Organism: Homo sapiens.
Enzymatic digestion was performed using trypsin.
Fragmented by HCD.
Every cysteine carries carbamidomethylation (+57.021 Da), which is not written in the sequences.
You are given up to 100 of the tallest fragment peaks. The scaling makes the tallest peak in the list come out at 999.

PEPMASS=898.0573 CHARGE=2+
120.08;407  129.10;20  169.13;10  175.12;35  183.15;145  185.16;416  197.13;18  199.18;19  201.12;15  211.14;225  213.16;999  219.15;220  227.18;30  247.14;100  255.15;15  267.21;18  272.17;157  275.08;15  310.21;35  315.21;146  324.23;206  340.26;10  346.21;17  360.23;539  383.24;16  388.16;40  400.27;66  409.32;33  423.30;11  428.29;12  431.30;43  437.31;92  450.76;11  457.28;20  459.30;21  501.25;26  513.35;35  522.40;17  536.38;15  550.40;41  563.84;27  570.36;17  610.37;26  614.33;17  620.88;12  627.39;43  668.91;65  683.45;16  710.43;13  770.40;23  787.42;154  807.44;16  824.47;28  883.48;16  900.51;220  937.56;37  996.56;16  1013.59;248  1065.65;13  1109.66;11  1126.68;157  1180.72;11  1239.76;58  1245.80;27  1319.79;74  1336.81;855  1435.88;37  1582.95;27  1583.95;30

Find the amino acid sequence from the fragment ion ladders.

Precursor m/z 898.0573, charge 2+, neutral mass 1794.100 Da.

y fragments, read from the C-terminus, starting with one water and one proton (19.018):
y1 175.12: +156.10 = R
y2 272.17: +97.05 = P
y3 400.27: +128.10 = K
y4 513.35: +113.08 = L/I
y5 627.39: +114.04 = N
y6 787.42: +160.03 = C(+57.02)
y7 900.51: +113.09 = L/I
y8 1013.59: +113.08 = L/I
y9 1126.68: +113.09 = L/I
y10 1239.76: +113.08 = L/I
y11 1336.81: +97.05 = P
y12 1435.88: +99.07 = V
y13 1582.95: +147.07 = F
MH+ - last y ion: 212.16 = a gap (could be L/I + V, in either order)

Here is the b series, read from the N-terminus and starting from a proton (1.007):
b2 213.16: +212.15 = a gap (could be L/I + V, in either order)
b3 360.23: +147.07 = F
b4 459.30: +99.07 = V

Reading, N- to C-terminus: [gap 212.15]FVPLLLLCNLKPR (unresolved stretches are given as masses). Any L could be I.

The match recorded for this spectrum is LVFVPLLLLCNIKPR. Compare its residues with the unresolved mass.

212.15: LV, 212.152 by calculation
Total: 1794.095 Da calculated, 1794.100 Da from the precursor.

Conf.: secure, 99%
Ions assigned:
Imm-F	120.08
int(VP-CO)	169.13
y1+	175.12
int(PL-CO)	183.15
a2+	185.16
int(VP)	197.13
int(LL-CO)	199.18
int(PL)	211.14
b2+	213.16
int(VF-CO)	219.15
int(LL)	227.18
int(VF)	247.14
y2-NH3+	255.15
y2+	272.17
int(CN)	275.08
int(VPL)	310.21
int(PLL)	324.23
int(LLL)	340.26
int(VFV)	346.21
b3+	360.23
y3-NH3+	383.24
int(LCN)	388.16
y3+	400.27
int(VPLL)	423.30
a4+	431.30
int(PLLL)	437.31
y7++	450.76
int(FVPL)	457.28
b4+	459.30
int(LLCN)	501.25
y4+	513.35
int(PLLLL)	550.40
y9++	563.84
y5-NH3+	610.37
y5+	627.39
y11++	668.91
int(PLLLLC)	710.43
y6-NH3+	770.40
y6+	787.42
y7-NH3+	883.48
y7+	900.51
y8-NH3+	996.56
y8+	1013.59
y9-NH3+	1109.66
y9+	1126.68
y10+	1239.76
y11-NH3+	1319.79
y11+	1336.81
y12+	1435.88
y13+	1582.95
y13+ M+1	1583.95